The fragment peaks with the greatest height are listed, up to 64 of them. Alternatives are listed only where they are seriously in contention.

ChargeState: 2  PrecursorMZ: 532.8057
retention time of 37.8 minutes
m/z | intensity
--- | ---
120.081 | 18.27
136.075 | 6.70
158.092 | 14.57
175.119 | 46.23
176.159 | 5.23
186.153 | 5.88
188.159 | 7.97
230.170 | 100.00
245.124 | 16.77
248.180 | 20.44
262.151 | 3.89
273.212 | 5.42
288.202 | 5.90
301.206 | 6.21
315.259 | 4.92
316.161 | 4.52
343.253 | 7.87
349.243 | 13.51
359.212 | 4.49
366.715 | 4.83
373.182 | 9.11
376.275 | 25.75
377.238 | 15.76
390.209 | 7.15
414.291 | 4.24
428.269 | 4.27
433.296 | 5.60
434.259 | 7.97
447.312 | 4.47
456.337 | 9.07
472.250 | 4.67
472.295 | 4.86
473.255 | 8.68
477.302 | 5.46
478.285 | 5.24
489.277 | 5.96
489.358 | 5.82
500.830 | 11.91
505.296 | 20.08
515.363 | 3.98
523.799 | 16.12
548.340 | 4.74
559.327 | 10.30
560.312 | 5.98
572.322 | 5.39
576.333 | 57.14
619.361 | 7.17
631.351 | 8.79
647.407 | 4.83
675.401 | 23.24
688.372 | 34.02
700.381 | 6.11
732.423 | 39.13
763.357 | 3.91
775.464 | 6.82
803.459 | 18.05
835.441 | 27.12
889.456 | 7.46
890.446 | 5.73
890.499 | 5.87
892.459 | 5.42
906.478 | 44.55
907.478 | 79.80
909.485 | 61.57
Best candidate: [TMT6plex]-FGAAVGASR (confidence 99%)
Mods: a TMT 6/10/11-plex tag on the N-terminus | Mass error: -0.8 ppm | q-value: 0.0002 | Protein: LD07532p (wal, Q7KLW5) | Residues: 251-259 | Organism: Drosophila melanogaster | Stretches of unproven order: none
Peak assignments: 120.081 -> F immonium | 158.092 -> y1-NH3 | 175.119 -> y1 | 230.170 -> whole tag | 245.124 -> y2-NH3 | 262.151 -> y2 | 316.161 -> y3-NH3 | 349.243 -> a1 | 373.182 -> y4-NH3 | 377.238 -> b1 | 390.209 -> y4 | 434.259 -> b2 | 472.250 -> y5-NH3 | 477.302 -> a3 | 489.277 -> y5 | 505.296 -> b3 | 523.799 -> precursor-H2O++ | 548.340 -> a4 | 560.312 -> y6 | 576.333 -> b4 | 631.351 -> y7 | 647.407 -> a5 | 675.401 -> b5 | 688.372 -> y8 | 732.423 -> b6 | 775.464 -> a7 | 803.459 -> b7 | 890.499 -> b8

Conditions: Sample source (organism): Drosophila melanogaster. The sample: run type: fraction series; strain: w1118; material: thorax (skeletal muscle), male; mixed conditions: age 1 week and 8 weeks; fraction: 2. Protease: trypsin. Fragmentation was carried out by HCD, with Orbitrap Fusion as the instrument.